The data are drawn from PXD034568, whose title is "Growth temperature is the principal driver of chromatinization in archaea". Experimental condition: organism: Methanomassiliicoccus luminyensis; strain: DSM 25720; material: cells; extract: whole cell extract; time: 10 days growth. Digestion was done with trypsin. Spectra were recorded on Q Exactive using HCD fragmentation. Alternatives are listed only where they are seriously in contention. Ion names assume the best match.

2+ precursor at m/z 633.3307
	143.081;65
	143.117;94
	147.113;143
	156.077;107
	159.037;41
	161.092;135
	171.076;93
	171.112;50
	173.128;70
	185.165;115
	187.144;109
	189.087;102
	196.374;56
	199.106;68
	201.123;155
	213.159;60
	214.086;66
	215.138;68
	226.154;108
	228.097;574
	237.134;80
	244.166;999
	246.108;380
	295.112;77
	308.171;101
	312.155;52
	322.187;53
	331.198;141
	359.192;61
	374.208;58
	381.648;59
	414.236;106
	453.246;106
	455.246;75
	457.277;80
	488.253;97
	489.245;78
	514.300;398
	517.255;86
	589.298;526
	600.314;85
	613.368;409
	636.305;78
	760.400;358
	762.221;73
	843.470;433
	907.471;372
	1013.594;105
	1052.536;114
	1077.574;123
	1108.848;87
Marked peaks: y1 147.113; y2 244.166; y5 457.277; y6 514.300; y7 613.368; y8 760.400; y9 907.471; y11 1077.574; b2 189.087; b3 246.108; b4 359.192; y2-18 226.154; y9-64 843.470; b2-18 171.076; b3-18 228.097; b5-18 488.253; b6-64 589.298; a2 161.092; a4 331.198; int. GL-28 143.117; int. GL 171.112; int. FM(ox) 295.112
Sequences that fit:
  TSGLFM(ox)VGGGVPK	confident
PTMs: oxidation on M6
Chemical formula: C56H92N14O17S
Calculated mass: 1264.6486 Da
Mass error: -1.4 ppm
Intensity explained: 71%
Cleavages seen: 9 of 12
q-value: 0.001
From protein: Deoxyhypusine synthase-like protein (MMINT_06040, R9T9B6)
Protein positions: 234-246